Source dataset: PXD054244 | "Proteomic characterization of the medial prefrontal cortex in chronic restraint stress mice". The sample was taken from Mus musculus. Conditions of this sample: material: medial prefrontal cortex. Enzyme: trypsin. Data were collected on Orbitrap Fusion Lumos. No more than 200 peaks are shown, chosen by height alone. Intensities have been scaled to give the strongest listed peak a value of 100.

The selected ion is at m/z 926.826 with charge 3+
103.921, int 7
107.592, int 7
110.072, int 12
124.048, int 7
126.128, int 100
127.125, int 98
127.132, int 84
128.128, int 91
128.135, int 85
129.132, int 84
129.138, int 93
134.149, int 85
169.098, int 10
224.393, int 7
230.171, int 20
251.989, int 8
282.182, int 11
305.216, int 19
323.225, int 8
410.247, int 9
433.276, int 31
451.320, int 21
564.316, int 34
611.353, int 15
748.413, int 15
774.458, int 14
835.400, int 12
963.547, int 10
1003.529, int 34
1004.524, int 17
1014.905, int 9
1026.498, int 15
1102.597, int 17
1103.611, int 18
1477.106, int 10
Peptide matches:
* [TMTpro]-QMPIGGDVPALQLQYDHC[Carbamidomethyl]K[TMTpro], probability 99%
Bond coverage: 9 of 18
Observed mass: 2777.456 Da
Peak identities: 451.320 -> y1 +K[TMTpro], 611.353 -> y2 +C[Carbamidomethyl], 748.413 -> y3 +H, 1026.498 -> y5 +YD, 433.276 -> b1 +[TMTpro]-Q, 564.316 -> b2 +M, 774.458 -> b4 +PI, 1003.529 -> b7 +GGD, 1102.597 -> b8 +V, 169.098 -> int. PA, 282.182 -> int. PAL, 110.072 -> imm H, 305.216 -> tag ion, 126.128 -> tag reporter, 127.125 -> tag reporter, 127.132 -> tag reporter, 128.128 -> tag reporter, 128.135 -> tag reporter, 129.132 -> tag reporter, 129.138 -> tag reporter, 134.149 -> tag reporter, 1004.524 -> b7 isotope